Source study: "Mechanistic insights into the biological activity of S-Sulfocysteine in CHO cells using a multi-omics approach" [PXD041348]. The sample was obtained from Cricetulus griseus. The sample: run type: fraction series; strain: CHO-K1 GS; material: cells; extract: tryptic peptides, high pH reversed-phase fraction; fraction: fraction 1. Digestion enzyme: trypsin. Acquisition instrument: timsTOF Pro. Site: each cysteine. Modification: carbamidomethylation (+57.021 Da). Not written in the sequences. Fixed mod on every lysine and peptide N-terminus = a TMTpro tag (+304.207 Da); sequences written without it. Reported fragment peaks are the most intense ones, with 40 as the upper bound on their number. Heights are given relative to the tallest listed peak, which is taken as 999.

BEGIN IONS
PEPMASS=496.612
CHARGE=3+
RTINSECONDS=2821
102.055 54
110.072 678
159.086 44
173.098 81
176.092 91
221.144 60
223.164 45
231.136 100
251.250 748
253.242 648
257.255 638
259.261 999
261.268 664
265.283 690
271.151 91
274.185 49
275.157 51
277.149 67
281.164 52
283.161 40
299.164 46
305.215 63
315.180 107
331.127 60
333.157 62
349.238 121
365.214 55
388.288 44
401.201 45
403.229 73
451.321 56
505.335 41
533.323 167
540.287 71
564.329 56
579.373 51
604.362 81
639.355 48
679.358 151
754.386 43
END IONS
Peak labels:
451.321 y1 +K
579.373 y3 +GA
564.329 b3 +TTG
679.358 b4 +D
505.335 y2-NH3
102.055 immonium E
305.215 intact tag
ID: TTGDETGAK, probable, 90%
Elemental formula: C50[13C]14H108N12[15N]4O23
Explained intensity: 6%
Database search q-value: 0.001
Order taken from the database: T1-G3, E5-T6, G7-A8